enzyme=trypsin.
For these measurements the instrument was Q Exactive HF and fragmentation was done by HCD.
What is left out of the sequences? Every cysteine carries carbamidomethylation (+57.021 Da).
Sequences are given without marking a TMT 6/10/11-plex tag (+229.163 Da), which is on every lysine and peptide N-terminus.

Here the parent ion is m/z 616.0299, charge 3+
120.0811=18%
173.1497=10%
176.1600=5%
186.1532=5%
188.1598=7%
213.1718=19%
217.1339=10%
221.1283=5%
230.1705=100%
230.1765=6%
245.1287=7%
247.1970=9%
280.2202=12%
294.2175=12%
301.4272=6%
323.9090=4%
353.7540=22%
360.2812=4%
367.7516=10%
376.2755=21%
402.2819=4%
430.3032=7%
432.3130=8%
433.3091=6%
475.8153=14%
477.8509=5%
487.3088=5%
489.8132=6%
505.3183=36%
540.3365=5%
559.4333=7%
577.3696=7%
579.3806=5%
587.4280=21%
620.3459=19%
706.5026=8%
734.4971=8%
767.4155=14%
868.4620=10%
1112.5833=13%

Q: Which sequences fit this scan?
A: KFPFTFDEK, probability 99%

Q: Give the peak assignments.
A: imm F at 120.0811, int(FP-CO) at 217.1339, intact tag at 230.1705, int(FP) at 245.1287, b1++ at 294.2175, b2++ at 367.7516, y1+ at 376.2755, y2-H2O+ at 487.3088, b4++ at 489.8132, y2+ at 505.3183, b5++ at 540.3365, a1+ at 559.4333, b1+ at 587.4280, y3+ at 620.3459, a2+ at 706.5026, b2+ at 734.4971, y4+ at 767.4155, y5+ at 868.4620, y7+ at 1112.5833

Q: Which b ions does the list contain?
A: b1, b2, b4 and b5.

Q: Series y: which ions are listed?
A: y1, y2, y3, y4, y5 and y7.